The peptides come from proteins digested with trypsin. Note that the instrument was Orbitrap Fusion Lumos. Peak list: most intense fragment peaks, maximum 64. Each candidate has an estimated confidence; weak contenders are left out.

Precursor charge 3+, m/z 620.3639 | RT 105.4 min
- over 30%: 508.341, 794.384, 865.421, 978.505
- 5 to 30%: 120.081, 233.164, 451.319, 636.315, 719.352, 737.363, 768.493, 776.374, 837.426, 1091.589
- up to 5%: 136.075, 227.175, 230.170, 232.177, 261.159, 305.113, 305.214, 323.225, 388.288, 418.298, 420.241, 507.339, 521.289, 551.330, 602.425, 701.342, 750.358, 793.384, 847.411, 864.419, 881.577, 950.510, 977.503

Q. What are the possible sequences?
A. [TMTpro]-DTDTGALLFIGK[TMTpro] (confidence 99%)

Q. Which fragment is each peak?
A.
b6 865.421
y2 508.341
b7 978.505
b5 794.384
b5-H2O 776.374
y4 768.493
y1 451.319
Imm-F 120.081
b4-H2O 719.352
a6 837.426
b3 636.315
b8 1091.589
int LF-CO 233.164
b4 737.363
b6-H2O 847.411
b1 420.241
a7 950.510
tag ion 305.214
y5 881.577
int LF 261.159
b2 521.289
int LL 227.175

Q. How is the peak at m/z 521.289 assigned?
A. mz=521.289; ion=b2; description=the first 2 residues (DT), charge 1+

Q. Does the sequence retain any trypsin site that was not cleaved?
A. Missed cleavages: none.

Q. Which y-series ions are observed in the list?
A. y1, y2, y4 and y5.